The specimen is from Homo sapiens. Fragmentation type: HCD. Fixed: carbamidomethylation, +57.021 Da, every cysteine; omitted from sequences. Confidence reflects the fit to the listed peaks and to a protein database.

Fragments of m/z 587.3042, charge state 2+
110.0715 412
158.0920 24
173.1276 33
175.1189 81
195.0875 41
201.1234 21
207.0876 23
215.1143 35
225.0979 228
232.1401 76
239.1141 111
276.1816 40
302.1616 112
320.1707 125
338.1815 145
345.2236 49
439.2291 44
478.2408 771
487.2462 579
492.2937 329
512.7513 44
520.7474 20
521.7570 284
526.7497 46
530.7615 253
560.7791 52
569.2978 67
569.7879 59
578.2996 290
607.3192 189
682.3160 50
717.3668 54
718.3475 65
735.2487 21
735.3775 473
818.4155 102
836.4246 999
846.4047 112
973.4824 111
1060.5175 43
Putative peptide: LSHTQDFLGR
Confidence in the match: 99%
Calculated monoisotopic mass: 1172.5938 Da
Mass error: +0.0 ppm
Share of listed intensity explained: 91%
Taxon: Homo sapiens
Stretches of unproven order: none
Assigned peaks: y1 175.1189, y2 232.1401, y3 345.2236, y4 492.2937, y5 607.3192, y6 735.3775, y7 836.4246, y8 973.4824, y8++ 487.2462, y9 1060.5175, y9++ 530.7615, b2 201.1234, b3 338.1815, b4 439.2291, b6 682.3160, y1-NH3 158.0920, y2-NH3 215.1143, y6-H2O 717.3668, y6-NH3 718.3475, y7-H2O 818.4155, y8-H2O++ 478.2408, y9-H2O++ 521.7570, b3-H2O 320.1707, a2 173.1276, parent-H2O++ 578.2996, int SH-H2O 207.0876, int SH 225.0979, int HT 239.1141, immonium H 110.0715